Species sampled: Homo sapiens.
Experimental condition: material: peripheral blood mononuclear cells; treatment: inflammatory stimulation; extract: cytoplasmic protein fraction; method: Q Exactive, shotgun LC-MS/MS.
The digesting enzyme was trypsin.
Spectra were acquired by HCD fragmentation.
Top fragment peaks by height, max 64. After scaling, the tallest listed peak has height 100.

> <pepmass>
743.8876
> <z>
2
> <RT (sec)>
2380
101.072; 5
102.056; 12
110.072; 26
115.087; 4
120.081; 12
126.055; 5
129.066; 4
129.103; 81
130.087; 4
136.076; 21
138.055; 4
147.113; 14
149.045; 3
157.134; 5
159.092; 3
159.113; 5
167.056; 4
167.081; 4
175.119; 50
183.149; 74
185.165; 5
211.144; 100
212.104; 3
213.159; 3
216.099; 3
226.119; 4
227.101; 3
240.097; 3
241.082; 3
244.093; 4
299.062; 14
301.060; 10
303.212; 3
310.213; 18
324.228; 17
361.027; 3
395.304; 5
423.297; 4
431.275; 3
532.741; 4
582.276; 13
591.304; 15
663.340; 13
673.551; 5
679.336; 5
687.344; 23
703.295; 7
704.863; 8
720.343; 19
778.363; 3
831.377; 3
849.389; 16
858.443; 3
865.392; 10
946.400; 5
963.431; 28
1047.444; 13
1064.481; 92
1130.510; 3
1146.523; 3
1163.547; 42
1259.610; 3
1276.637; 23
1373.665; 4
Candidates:
1. IPLVTNEEC[+57.0215]QKR (high)
Modified residues: carbamidomethylation on C9; Elemental formula: C62H107N19O21S
What each peak is:
211.144 b2
1064.481 y8
183.149 a2
175.119 y1
1163.547 y9
963.431 y7
687.344 y11++
1276.637 y10
720.343 y5
310.213 internal PLV
324.228 b3
849.389 y6
591.304 y4
1047.444 y8-NH3
582.276 y9++
102.056 immonium E
185.165 internal LV-CO
101.072 immonium Q
395.304 a4
946.400 y7-NH3
244.093 internal NE
532.741 y8++
423.297 b4
831.377 y6-H2O
213.159 internal LV
1146.523 y9-NH3
216.099 internal TN
303.212 y2
431.275 y3
1259.610 y10-NH3